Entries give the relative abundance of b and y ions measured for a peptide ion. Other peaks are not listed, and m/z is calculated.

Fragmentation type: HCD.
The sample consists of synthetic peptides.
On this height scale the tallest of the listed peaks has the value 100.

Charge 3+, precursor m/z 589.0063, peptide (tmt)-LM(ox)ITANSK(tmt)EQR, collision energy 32
(175.119, 36) = y1
(303.178, 100) = y2
(343.254, 21) = b1
(395.243, 4) = y4^2
(432.220, 2) = y3
(438.759, 6) = y5^2
(490.290, 9) = b2
(495.780, 4) = y6^2
(531.299, 20) = y7^2
(581.823, 11) = y8^2
(603.374, 7) = b3
(638.365, 14) = y9^2
(667.399, 18) = b8^2
(704.421, 4) = b4
(711.882, 16) = y10^2
(731.921, 81) = b9^2
(775.459, 6) = b5
(795.950, 29) = b10^2
(990.553, 3) = y6
(1061.590, 3) = y7
(1162.638, 3) = y8

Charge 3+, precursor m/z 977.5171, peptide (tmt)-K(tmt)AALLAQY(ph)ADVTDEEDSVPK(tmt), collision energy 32
(329.736, 1) = b2^2
(365.255, 3) = b3^2
(376.276, 9) = y1
(421.797, 10) = b4^2
(473.328, 100) = y2
(478.339, 16) = b5^2
(513.857, 12) = b6^2
(572.397, 8) = y3
(577.887, 22) = b7^2
(587.428, 4) = b1
(658.465, 3) = b2
(659.429, 18) = y4
(699.402, 21) = b8^2
(729.502, 4) = b3
(734.920, 16) = b9^2
(774.456, 12) = y5
(792.434, 63) = b10^2
(841.968, 20) = b11^2
(842.586, 3) = b4
(892.492, 3) = b12^2
(903.498, 8) = y6
(950.005, 16) = b13^2
(955.670, 11) = b5
(1014.526, 10) = b14^2
(1026.708, 9) = b6
(1032.541, 7) = y7
(1079.048, 3) = b15^2
(1136.561, 7) = b16^2
(1137.043, 6) = y18^2
(1147.568, 10) = y8
(1154.766, 4) = b7
(1180.077, 4) = b17^2
(1229.611, 1) = b18^2
(1248.616, 15) = y9
(1397.796, 1) = b8
(1462.711, 4) = y11
(1533.748, 1) = y12
(1583.860, 3) = b10
(1682.928, 2) = b11

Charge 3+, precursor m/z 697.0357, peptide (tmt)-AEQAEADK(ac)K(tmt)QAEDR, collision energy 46
(175.119, 100) = y1
(290.146, 47) = y2
(301.207, 38) = b1
(419.188, 5) = y3
(430.250, 54) = b2
(488.275, 4) = y6^2
(490.226, 11) = y4
(558.308, 44) = b3
(573.327, 16) = y7^2
(618.284, 9) = y5
(629.346, 29) = b4
(630.841, 2) = y8^2
(666.359, 5) = y9^2
(736.411, 6) = b9^2
(758.388, 22) = b5
(766.399, 2) = y11^2
(800.441, 2) = b10^2
(829.425, 7) = b6
(830.429, 3) = y12^2
(944.452, 20) = b7
(957.994, 3) = b13^2
(975.542, 2) = y6
(1114.558, 5) = b8
(1145.648, 5) = y7
(1331.712, 2) = y9
(1531.791, 2) = y11

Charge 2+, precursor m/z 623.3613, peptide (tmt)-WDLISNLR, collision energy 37
(175.119, 95) = y1
(288.203, 6) = y2
(402.246, 7) = y3
(416.250, 22) = b1
(489.278, 14) = y4
(531.276, 100) = b2
(602.362, 21) = y5
(644.361, 71) = b3
(715.446, 93) = y6
(757.445, 40) = b4
(830.473, 44) = y7
(844.477, 27) = b5
(958.520, 41) = b6
(1071.604, 21) = b7

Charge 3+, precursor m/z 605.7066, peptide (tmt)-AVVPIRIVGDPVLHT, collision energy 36
(257.124, 26) = y2
(301.207, 4) = b1
(370.208, 4) = y3
(400.276, 5) = b2
(433.295, 4) = b6^2
(499.344, 9) = b3
(566.330, 5) = y5
(567.882, 2) = b9^2
(625.395, 100) = b10^2
(673.922, 14) = b11^2
(723.456, 33) = b12^2
(779.998, 20) = b13^2

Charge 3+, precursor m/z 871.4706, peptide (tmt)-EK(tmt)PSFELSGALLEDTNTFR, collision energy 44
(175.119, 72) = y1
(322.187, 23) = y2
(358.739, 16) = b2^2
(359.213, 51) = b1
(407.265, 6) = b3^2
(423.235, 12) = y3
(450.781, 29) = b4^2
(524.316, 30) = b5^2
(537.278, 9) = y4
(588.837, 100) = b6^2
(638.326, 89) = y5
(645.379, 27) = b7^2
(688.895, 22) = b8^2
(716.471, 22) = b2
(717.406, 35) = b9^2
(752.924, 17) = b10^2
(753.353, 16) = y6
(809.466, 4) = b11^2
(882.395, 20) = y7
(900.555, 8) = b4
(995.479, 15) = y8
(1047.624, 7) = b5
(1108.563, 7) = y9
(1176.667, 13) = b6
(1236.622, 8) = y11
(1323.654, 16) = y12
(1433.804, 6) = b9
(1436.738, 4) = y13

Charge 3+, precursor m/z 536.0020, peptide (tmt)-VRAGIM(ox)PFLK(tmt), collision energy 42
(243.174, 11) = b2^2
(278.692, 2) = b3^2
(307.203, 20) = b4^2
(329.239, 12) = b1
(363.745, 18) = b5^2
(367.244, 13) = y4^2
(376.276, 93) = y1
(437.263, 16) = b6^2
(485.340, 5) = b2
(485.789, 4) = b7^2
(489.360, 100) = y2
(556.377, 2) = b3
(559.323, 5) = b8^2
(613.398, 10) = b4
(636.428, 49) = y3
(726.482, 22) = b5
(733.481, 75) = y4
(873.518, 4) = b6